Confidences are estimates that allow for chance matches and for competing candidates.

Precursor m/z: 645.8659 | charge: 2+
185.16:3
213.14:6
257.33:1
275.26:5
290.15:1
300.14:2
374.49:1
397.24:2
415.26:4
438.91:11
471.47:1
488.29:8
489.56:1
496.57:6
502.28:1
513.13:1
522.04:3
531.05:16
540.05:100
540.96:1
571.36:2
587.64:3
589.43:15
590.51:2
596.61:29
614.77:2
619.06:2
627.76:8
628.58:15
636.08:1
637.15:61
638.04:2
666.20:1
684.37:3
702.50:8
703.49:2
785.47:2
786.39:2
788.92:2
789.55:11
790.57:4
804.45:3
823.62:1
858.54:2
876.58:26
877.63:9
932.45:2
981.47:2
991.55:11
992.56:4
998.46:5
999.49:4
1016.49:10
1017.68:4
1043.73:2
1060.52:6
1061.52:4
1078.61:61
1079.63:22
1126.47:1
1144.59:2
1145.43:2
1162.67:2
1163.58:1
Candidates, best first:
1. VLSDSSLTNVKK (prob. 99%)
Chemical formula: C55H99N15O20; Calculated monoisotopic mass: 1289.7191 Da; Precursor error: -1.4 ppm; Cleavages seen: 10 of 11; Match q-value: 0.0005
Annotation:
275.26: y2
488.29: y4
589.43: y5
702.50: y6
789.55: y7
876.58: y8
438.91: y8^2
991.55: y9
1078.61: y10
540.05: y10^2
596.61: y11^2
213.14: b2
415.26: b4
1016.49: b10
1144.59: b11
858.54: y8-18
1060.52: y10-18
531.05: y10-18^2
397.24: b4-18
684.37: b7-18
998.46: b10-18
185.16: a2
637.15: precursor-18^2
590.51: y5 13C
703.49: y6 13C
790.57: y7 13C
877.63: y8 13C
992.56: y9 13C
1017.68: b10 13C
1079.63: y10 13C
1145.43: b11 13C

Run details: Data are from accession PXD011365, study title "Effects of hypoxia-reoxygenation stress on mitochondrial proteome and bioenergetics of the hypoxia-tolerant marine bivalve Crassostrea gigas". The sample comes from Magallana gigas. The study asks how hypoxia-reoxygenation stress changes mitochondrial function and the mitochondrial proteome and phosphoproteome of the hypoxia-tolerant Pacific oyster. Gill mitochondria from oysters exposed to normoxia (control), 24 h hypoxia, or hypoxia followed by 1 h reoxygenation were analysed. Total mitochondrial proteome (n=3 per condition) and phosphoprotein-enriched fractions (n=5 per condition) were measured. Conditions of this sample: material: gill mitochondria. The protease used was trypsin. Fragmentation was done with CID. Fragment tolerance: 0.5 m/z.